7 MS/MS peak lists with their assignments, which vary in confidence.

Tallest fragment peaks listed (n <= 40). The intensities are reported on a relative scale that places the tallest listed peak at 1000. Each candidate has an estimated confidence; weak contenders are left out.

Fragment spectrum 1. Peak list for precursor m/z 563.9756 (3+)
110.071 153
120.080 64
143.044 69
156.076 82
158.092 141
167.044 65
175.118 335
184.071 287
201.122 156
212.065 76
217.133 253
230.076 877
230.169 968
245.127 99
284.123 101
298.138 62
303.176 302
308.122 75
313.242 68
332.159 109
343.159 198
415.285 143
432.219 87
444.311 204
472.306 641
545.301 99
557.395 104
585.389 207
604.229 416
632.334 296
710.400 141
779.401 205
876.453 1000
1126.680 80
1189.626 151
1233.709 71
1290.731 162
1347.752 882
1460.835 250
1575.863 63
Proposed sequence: NDLGGK[TMT6plex]PFSLEGAR - firm, 99%
Chemical formula: C71[13C]4H121N20[15N]O23
Theoretical neutral mass: 1688.9049 Da
Bond coverage: 12 of 13
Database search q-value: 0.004
Assignments:
immonium F 120.080
y(1)-NH3 158.092
y(1) 175.118
int(SL) 201.122
b(2)-H2O 212.065
int(PF-CO) 217.133
b(2) 230.076
intact tag 230.169
int(PF) 245.127
y(3) 303.176
int(PFS) 332.159
b(3) 343.159
int(GK[TMT6plex]) 415.285
y(4) 432.219
int(GGK[TMT6plex]) 472.306
y(5) 545.301
int(LGGK[TMT6plex]) 585.389
y(6) 632.334
y(7) 779.401
y(8) 876.453
y(9) 1233.709
y(10) 1290.731
y(11) 1347.752
y(12) 1460.835
y(13) 1575.863

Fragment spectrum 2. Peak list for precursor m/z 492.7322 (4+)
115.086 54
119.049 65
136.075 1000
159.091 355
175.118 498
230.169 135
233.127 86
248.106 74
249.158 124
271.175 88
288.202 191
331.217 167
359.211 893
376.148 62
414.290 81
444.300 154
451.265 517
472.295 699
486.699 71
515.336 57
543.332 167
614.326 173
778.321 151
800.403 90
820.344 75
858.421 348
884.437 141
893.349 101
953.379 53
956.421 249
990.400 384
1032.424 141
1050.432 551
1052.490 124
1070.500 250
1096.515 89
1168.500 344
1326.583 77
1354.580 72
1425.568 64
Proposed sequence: [TMT6plex]-ELAPYDPDWYYIR, carrying a calcium ion in place of two protons (+37.947 Da) at an undetermined site - good, 90%
Assignments:
immonium Y 136.075
immonium W 159.091
y(1) 175.118
intact tag 230.169
y(2)-NH3 271.175
y(2) 288.202
a(1) 331.217
b(1) 359.211
int(PYD) 376.148
a(2) 444.300
y(3) 451.265
b(2) 472.295
a(3) 515.336
b(3) 543.332
y(4) 614.326
y(5) 800.403
y(6) 953.379
y(7)-H2O 1032.424
y(7) 1050.432
b(8) 1168.500
a(9) 1326.583
b(9) 1354.580
y(10) 1425.568

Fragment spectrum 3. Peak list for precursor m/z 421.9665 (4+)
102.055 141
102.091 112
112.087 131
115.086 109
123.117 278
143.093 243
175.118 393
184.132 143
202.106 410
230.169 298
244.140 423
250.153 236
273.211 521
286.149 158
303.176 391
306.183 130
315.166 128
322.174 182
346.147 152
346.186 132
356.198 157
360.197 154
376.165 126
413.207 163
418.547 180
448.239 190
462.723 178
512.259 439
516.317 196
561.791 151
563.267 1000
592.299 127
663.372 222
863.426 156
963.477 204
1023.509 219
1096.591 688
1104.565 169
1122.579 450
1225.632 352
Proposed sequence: [TMT6plex]-MSDVVLLVEEQR, carrying a calcium ion in place of two protons (+37.947 Da) at an undetermined site - good, 90%
Assignments:
immonium E 102.055
immonium R-NH3 112.087
y(1) 175.118
intact tag 230.169
y(2)-NH3 286.149
y(2) 303.176
b(2) 448.239
y(7)++ 462.723
y(8)++ 512.259
y(9)++ 561.791
b(3) 563.267
y(8) 1023.509
y(9)-H2O 1104.565
y(9) 1122.579

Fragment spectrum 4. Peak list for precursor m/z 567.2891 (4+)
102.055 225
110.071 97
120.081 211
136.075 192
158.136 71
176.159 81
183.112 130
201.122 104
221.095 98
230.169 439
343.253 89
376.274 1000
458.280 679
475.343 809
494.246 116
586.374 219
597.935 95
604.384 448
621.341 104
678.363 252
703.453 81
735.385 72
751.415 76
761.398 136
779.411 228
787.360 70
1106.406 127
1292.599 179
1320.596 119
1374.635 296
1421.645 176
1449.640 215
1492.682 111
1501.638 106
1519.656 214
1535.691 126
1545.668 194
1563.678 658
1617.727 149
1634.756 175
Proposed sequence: [TMT6plex]-IDYGTIGFGEENVEVK[TMT6plex] with a calcium ion in place of two protons (+37.947 Da); the site is not settled - good, 90%
Assignments:
immonium E 102.055
immonium F 120.081
immonium Y 136.075
intact tag 230.169
b(1) 343.253
y(1) 376.274
b(2) 458.280
y(2) 475.343
y(3)-H2O 586.374
y(3) 604.384
b(3) 621.341
b(4) 678.363
y(4) 703.453
a(5) 751.415
b(5)-H2O 761.398
b(5) 779.411
a(10) 1292.599
b(10) 1320.596
y(10) 1374.635
a(11) 1421.645
b(11) 1449.640
a(12) 1535.691
b(12)-H2O 1545.668
b(12) 1563.678

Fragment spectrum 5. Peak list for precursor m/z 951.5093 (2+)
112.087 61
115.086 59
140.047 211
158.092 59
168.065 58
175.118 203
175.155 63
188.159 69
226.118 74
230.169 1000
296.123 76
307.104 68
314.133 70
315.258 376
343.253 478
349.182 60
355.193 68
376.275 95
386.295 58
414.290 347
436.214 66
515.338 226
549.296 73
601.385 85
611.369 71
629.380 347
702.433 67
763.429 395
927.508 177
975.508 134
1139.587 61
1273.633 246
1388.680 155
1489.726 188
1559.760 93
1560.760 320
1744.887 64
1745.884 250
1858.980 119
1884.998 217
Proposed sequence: [TMT6plex]-IATNPSNPDTILSSSR - firm, 99%
Chemical formula: C77[13C]4H137N22[15N]O29
Theoretical neutral mass: 1901.0057 Da
Bond coverage: 10 of 15
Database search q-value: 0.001
Assignments:
immonium R-NH3 112.087
y(1)-NH3 158.092
y(1) 175.118
intact tag 230.169
int(PDT-H2O) 296.123
int(PDT) 314.133
a(1) 315.258
b(1) 343.253
y(3) 349.182
a(2) 386.295
b(2) 414.290
y(4) 436.214
b(3) 515.338
y(5) 549.296
a(4) 601.385
b(4)-H2O 611.369
b(4) 629.380
y(7) 763.429
b(7) 927.508
y(9) 975.508
b(9) 1139.587
y(12) 1273.633
y(15) 1559.760

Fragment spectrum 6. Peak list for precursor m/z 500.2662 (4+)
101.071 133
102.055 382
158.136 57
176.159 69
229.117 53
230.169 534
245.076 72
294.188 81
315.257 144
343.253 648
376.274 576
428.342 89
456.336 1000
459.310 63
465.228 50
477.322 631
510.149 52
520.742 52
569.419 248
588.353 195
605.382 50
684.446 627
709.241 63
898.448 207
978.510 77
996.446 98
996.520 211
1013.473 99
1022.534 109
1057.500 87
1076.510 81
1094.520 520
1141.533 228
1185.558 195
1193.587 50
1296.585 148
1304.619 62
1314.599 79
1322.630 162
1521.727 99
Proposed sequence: no peptide assigned

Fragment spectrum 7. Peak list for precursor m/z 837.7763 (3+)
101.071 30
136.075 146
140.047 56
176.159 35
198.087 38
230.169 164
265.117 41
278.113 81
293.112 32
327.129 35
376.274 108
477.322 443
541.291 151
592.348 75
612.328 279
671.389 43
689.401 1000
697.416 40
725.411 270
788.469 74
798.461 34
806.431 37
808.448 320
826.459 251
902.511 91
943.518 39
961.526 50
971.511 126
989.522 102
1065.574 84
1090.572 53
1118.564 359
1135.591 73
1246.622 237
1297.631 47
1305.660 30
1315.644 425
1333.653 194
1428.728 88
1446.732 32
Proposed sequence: [TMT6plex]-SSHALTYEQSLYNVPDTK[TMT6plex] - firm, 99%
Chemical formula: C106[13C]8H177N25[15N]2O36
Theoretical neutral mass: 2510.3059 Da
Bond coverage: 15 of 17
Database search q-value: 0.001
Assignments:
immonium Q 101.071
immonium Y 136.075
intact tag 230.169
int(TY) 265.117
int(YN) 278.113
int(YE) 293.112
y(1) 376.274
y(2) 477.322
b(3) 541.291
y(3) 592.348
b(4) 612.328
y(4)-H2O 671.389
y(4) 689.401
a(5) 697.416
b(5) 725.411
y(5) 788.469
a(6) 798.461
b(6)-H2O 808.448
b(6) 826.459
y(6) 902.511
a(7) 961.526
b(7)-H2O 971.511
b(7) 989.522
y(7) 1065.574
a(8) 1090.572
b(8) 1118.564
b(9) 1246.622
a(10) 1305.660
b(10)-H2O 1315.644
b(10) 1333.653
b(11)-H2O 1428.728
b(11) 1446.732

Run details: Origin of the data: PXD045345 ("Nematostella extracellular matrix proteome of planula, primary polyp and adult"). Organism of origin: Nematostella vectensis. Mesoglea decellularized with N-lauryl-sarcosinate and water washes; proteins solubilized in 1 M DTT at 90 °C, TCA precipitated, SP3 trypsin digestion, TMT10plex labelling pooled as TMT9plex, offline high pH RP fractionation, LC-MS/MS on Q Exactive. The digest was prepared with trypsin. For these measurements the instrument was Q Exactive.